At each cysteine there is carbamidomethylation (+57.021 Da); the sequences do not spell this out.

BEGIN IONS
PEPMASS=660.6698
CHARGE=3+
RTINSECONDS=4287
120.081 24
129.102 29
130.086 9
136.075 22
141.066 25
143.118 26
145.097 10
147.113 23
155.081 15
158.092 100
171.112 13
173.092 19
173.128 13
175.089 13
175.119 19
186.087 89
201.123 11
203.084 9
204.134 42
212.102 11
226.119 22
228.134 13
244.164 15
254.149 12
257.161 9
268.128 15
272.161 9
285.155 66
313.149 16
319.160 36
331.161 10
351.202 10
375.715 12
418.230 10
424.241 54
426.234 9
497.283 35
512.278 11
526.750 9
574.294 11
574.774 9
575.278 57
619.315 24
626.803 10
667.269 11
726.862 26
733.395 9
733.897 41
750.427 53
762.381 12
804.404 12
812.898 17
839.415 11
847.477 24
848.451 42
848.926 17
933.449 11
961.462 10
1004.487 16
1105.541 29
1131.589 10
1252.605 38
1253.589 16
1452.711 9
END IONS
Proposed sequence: NAVATASIFTAEEKEVN[+0.9840]GK
How sure: 0.99
Theoretical neutral mass: 1978.9848 Da
Mass error: +1.4 ppm
Backbone bonds with an ion: 14 of 18
Neutral mass: 1978.988 Da
Order taken from the database: N1-A2, S7-I8, E13-E15
Explained peaks: 147.113 is y1, 204.134 is y2, 319.160 is y3, 418.230 is y4, 804.404 is y7, 933.449 is y8, 1004.487 is y9, 1105.541 is y10, 1252.605 is y11, 626.803 is y11 2+, 1452.711 is y13, 726.862 is y13 2+, 762.381 is y14 2+, 812.898 is y15 2+, 186.087 is b2, 285.155 is b3, 129.102 is y1-H2O, 130.086 is y1-NH3, 839.415 is y16-H2O 2+, 268.128 is b3-NH3, 158.092 is a2, 257.161 is a3, 143.118 is internal AV-CO, 145.097 is internal AT-CO, 155.081 is internal AT-H2O, 171.112 is internal AV, 173.092 is internal AT, 173.128 is internal SI-CO, 201.123 is internal SI, 254.149 is internal VAT-H2O, 272.161 is internal VAT, 331.161 is internal ATAS, 120.081 is imm F

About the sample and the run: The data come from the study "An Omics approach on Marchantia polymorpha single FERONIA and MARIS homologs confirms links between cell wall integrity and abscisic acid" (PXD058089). The sample is from Marchantia polymorpha. Proteolytic enzyme: trypsin. Instrument used: Q Exactive Plus. Fragmentation used: HCD.